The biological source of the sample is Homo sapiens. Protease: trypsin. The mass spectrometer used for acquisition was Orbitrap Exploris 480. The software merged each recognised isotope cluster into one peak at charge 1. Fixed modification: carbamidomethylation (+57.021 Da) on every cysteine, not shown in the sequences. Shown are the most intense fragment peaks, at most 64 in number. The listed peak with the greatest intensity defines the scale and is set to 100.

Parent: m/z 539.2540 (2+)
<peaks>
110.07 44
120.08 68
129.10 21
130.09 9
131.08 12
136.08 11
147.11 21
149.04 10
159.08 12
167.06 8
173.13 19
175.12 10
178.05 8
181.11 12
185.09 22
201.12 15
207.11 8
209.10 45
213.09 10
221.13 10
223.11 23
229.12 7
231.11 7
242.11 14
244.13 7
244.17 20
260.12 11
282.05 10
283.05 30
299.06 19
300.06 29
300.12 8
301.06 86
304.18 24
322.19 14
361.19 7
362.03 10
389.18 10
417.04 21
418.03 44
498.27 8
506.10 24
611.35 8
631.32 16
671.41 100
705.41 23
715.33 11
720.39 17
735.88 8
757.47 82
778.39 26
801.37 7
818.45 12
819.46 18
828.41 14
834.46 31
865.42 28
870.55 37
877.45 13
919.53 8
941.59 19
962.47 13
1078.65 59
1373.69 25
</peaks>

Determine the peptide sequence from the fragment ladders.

At charge 2+, a precursor m/z of 539.2540 gives a neutral mass of 1076.493 Da.

y ladder, starting at 19.018 for water plus a proton, read from the C-terminus:
y1 147.11: +128.09 = K
y2 244.17: +97.06 = P
y? 631.32: +387.15 = a gap that this step does not resolve
y? 778.39: +147.07 = F
y? 865.42: +87.03 = S
y? 962.47: +97.05 = P
Subtract the last y ion from the whole peptide (MH+): 115.03 = D

Take a proton (1.007) as the start and read the b series from the N-terminus:
b2 213.09: +212.08 = a gap that may be D + P (this step gives no order)
b3 300.12: +87.03 = S

So far the sequence reads DPSF(387.15 Da)PK, with masses in place of the unread parts.

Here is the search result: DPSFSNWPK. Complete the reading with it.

387.15 = SNW (calculated 387.154)
Peptide mass: 1076.493 Da (calculated).

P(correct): 99%
Ion assignments: 147.11 -> y1; 244.17 -> y2; 631.32 -> y5; 778.39 -> y6; 865.42 -> y7; 962.47 -> y8; 213.09 -> b2; 300.12 -> b3; 129.10 -> y1-H2O; 130.09 -> y1-NH3; 185.09 -> a2; 120.08 -> Imm-F